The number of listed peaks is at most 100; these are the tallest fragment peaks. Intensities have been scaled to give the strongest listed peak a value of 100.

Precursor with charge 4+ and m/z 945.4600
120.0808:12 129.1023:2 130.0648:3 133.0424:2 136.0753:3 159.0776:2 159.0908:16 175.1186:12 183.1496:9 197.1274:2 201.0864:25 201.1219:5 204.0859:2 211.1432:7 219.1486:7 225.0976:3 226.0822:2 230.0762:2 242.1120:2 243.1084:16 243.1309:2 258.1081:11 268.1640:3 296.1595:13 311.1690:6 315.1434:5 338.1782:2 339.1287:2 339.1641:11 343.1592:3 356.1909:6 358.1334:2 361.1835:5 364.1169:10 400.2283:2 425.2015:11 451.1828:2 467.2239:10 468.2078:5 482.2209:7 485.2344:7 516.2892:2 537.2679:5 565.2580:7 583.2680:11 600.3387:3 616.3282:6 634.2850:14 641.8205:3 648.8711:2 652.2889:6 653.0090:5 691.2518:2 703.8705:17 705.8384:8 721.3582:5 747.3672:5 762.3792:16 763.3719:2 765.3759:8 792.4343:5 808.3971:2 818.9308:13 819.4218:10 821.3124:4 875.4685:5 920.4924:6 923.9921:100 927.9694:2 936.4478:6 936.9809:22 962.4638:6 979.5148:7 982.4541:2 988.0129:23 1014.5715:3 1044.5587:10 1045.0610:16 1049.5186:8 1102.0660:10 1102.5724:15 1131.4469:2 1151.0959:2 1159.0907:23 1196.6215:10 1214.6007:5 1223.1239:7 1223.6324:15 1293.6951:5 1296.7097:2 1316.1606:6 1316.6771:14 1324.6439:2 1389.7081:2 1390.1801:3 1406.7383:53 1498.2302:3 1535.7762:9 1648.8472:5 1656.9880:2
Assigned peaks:
923.9921 → y17(2+)
1159.0907 → y21(2+)
988.0129 → y18(2+)
762.3792 → y14(2+)
159.0908 → imm. W
1045.0610 → y19(2+) M+1
1102.5724 → y20(2+) M+1
1223.6324 → y22(2+) M+1
818.9308 → y15(2+)
296.1595 → b3-H2O
175.1186 → y1
583.2680 → b6-H2O
425.2015 → b4-H2O
339.1641 → internal-PGSP
258.1081 → internal-AEG
1102.0660 → y20(2+)
1044.5587 → y19(2+)
705.8384 → y13(2+)
1223.1239 → y22(2+)
979.5148 → y18-NH3(2+)
482.2209 → b5-H2O
962.4638 → y10
1316.1606 → y23(2+)
616.3282 → y17(3+)
721.3582 → y7
1214.6007 → y22-NH3(2+)
875.4685 → y16(2+)
361.1835 → y7(2+)
343.1592 → internal-NDL
136.0753 → imm. Y
358.1334 → internal-QND
242.1120 → internal-PGS
808.3971 → y8
243.1309 → b2
Proposed peptides:
1. Q(+0.98)IAEGTSISEMWQNDLQPLLIERYPGSPGSYAAR (0.85)
Formula: C166H256N44O55S
Monoisotopic mass: 3777.8308 Da
Precursor mass error: -5.3 ppm
Intensity explained: 49%
Protein: Glutaminyl-peptide cyclotransferase (QPCT, Q16769)
Species: Homo sapiens
Precursor neutral mass: 3777.811 Da
Order not shown by the fragments: Q1-I2, A3-M11, E22-Y24, P25-G26, P28-A33

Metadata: Taxon: Homo sapiens. Sample conditions: material: urine; clinical group: healthy; extract: protein fraction (ultrafiltration retentate, digested); fraction: fraction 3-5; method: LC-MS/MS, Q Exactive. Ions fragmented via HCD.